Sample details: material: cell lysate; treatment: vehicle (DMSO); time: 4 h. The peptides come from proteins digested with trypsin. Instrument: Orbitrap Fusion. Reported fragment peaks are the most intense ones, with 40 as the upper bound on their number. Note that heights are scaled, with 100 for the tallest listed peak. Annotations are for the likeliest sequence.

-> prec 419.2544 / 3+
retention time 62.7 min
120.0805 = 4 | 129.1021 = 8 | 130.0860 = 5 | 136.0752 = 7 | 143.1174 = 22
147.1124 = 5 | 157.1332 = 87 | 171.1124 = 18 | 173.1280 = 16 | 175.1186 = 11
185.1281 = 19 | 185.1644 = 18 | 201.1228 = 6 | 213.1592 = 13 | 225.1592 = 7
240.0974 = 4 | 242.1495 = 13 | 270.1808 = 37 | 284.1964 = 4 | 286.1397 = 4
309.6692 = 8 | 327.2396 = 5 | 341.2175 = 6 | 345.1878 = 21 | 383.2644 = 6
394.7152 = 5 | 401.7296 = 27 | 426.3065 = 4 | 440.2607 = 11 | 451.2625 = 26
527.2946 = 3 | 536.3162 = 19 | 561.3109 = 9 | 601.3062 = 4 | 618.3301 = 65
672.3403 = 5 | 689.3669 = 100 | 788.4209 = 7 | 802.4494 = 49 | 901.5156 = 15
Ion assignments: [(175.12, "y(1)"), (561.31, "y(5)"), (618.33, "y(6)"), (309.67, "y(6)++"), (689.37, "y(7)"), (345.19, "y(7)++"), (802.45, "y(8)"), (401.73, "y(8)++"), (901.52, "y(9)"), (451.26, "y(9)++"), (536.32, "y(11)++"), (185.13, "b(2)"), (242.15, "b(3)"), (601.31, "y(6)-NH3"), (672.34, "y(7)-NH3"), (157.13, "a(2)"), (143.12, "int. IG-CO"), (171.11, "int. IG"), (185.16, "int. IV-CO"), (213.16, "int. IV"), (270.18, "int. GIV"), (284.20, "int. IGI"), (341.22, "int. VLAG"), (383.26, "int. IGIV")]
Rank 1: AIGIVLAGGNSKR
How sure: very high
Lower-ranked matches: none
Calculated monoisotopic mass: 1254.7408 Da
Mass error: +0.4 ppm
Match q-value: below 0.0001
Neutral mass: 1254.741 Da
Order not fixed by the main ion series: A1-I2, G9-K12